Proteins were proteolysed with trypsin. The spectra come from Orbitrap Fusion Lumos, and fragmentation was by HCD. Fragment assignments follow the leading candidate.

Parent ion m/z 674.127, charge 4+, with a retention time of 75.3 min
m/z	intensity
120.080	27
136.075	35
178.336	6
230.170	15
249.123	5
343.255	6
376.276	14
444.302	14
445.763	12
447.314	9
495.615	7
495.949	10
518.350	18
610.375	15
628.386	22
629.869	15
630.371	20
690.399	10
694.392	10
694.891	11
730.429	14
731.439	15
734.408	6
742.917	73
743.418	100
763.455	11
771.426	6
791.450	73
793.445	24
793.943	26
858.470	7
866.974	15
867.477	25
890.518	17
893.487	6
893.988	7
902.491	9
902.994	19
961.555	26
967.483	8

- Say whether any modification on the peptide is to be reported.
  Yes, the following: a TMT 6/10/11-plex tag on the N-terminus and a TMT 6/10/11-plex tag on K21.

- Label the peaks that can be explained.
  y1: 376.276
y2: 447.314
y3: 518.350
y5: 690.399
y10^2: 629.869
y11^2: 694.392
y12^2: 742.917
y12^3: 495.615
y13^2: 793.445
y14^2: 866.974
y15^2: 902.491
b1: 343.255
b2: 444.302
b4: 628.386
b5: 791.450
b6: 890.518
b7: 961.555
y12-17^2: 734.408
y14-17^2: 858.470
y15-18^2: 893.487
y15-17^2: 893.988
b4-18: 610.375
a5: 763.455
internal-FT: 249.123
immonium F: 120.080
immonium Y: 136.075
whole tag: 230.170
y12^3+i: 495.949
y10^2+i: 630.371
y11^2+i: 694.891
y12^2+i: 743.418
y13^2+i: 793.943
y14^2+i: 867.477

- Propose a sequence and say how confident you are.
  (tmt)-ITPSYVAFTPEGERLIGDAAK(tmt)
Certainty: high, 99%

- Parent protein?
  Endoplasmic reticulum chaperone BiP (HSPA5, P11021), residues 61 to 81.

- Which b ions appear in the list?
  b1, b2, b4, b5, b6 and b7.